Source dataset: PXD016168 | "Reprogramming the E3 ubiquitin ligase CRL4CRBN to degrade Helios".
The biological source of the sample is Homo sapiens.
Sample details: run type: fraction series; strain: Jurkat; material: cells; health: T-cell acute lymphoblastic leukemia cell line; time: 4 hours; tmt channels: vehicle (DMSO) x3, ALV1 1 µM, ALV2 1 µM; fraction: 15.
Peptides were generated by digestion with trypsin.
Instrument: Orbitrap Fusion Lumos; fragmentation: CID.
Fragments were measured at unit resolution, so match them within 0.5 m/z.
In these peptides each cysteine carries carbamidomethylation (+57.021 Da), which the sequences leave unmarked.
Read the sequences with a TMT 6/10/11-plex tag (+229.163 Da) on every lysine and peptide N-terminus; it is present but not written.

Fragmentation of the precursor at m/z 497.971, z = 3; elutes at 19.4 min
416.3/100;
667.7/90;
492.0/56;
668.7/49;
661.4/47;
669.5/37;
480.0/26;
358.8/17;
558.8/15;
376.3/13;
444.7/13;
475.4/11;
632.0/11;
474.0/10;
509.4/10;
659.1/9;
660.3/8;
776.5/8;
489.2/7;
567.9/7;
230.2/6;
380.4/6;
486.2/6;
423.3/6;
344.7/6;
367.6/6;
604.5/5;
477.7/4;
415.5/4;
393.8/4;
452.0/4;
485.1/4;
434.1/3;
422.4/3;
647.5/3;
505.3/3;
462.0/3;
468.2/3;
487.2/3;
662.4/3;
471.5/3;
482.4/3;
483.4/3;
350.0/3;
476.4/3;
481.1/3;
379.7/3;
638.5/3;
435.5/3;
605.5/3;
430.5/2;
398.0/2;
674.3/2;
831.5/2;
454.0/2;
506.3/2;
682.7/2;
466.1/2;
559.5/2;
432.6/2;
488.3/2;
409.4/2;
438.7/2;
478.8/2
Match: KEN[+0.9840]GEVK
Assignment confidence: near certain
Mods: deamidation on N3 | Calculated monoisotopic mass: 1490.8913 Da | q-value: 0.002
Annotated peaks:
ion	m/z
b3²⁺	416.3
prec-H2O³⁺	492.0
y4	661.4
b2²⁺	358.8
b6²⁺	558.8
y1	376.3
b4²⁺ or y6-H2O²⁺	444.7
y2	475.4
b5²⁺	509.4
y5	776.5
y3	604.5
y4+i	662.4
y2+i	476.4
y3+i	605.5
b3	831.5